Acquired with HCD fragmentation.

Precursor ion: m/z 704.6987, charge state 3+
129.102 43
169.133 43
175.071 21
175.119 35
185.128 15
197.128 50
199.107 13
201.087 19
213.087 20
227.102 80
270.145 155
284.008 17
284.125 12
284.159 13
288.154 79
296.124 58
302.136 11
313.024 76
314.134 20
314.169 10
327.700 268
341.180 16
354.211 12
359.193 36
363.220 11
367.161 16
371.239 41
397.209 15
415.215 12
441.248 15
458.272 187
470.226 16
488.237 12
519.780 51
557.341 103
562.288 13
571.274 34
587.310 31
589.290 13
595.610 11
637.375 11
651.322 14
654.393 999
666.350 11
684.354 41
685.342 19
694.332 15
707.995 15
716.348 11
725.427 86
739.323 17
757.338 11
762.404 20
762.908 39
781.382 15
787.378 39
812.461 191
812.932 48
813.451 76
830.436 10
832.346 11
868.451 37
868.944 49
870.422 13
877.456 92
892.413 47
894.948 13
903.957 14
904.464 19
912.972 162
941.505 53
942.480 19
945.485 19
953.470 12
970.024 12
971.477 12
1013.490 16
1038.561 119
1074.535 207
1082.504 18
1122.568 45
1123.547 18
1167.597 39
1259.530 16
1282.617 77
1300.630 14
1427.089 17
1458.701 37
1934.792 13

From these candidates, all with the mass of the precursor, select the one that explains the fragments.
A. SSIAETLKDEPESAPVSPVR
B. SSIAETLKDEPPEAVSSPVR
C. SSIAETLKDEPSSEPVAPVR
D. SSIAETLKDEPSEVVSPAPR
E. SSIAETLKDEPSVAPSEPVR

Which one? A, SSIAETLKDEPESAPVSPVR. Count of matched b and y ions: 28 for A, 19 for B, 18 for C, 20 for D and 19 for E.

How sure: secure
Matched peaks:
internal PV-CO 169.13
b2 175.07
y1 175.12
internal IA 185.13
internal PV 197.13
internal EP-CO 199.11
internal AE 201.09
internal EP 227.10
b3-H2O 270.15
internal AET-H2O 284.13
internal PVS 284.16
b3 288.15
internal PES-H2O 296.12
internal AET 302.14
internal PES 314.13
internal IAE 314.17
y6++ 327.70
b4-H2O 341.18
y3-NH3 354.21
b4 359.19
y7++ 363.22
y3 371.24
y4-NH3 441.25
y4 458.27
b5-H2O 470.23
b5 488.24
y10++ 519.78
y5 557.34
b6-H2O 571.27
b6 589.29
y6-NH3 637.38
y6 654.39
b7-H2O 684.35
b13++ 694.33
y7 725.43
y14++ 762.40
y8 812.46
y15++ 812.93
y16-H2O++ 868.45
y16-NH3++ 868.94
y16++ 877.46
y17-H2O++ 903.96
y17-NH3++ 904.46
y17++ 912.97
y9 941.51
b9 945.49
y10 1038.56
b10 1074.54
y11 1167.60
y12 1282.62
b12 1300.63
b14 1458.70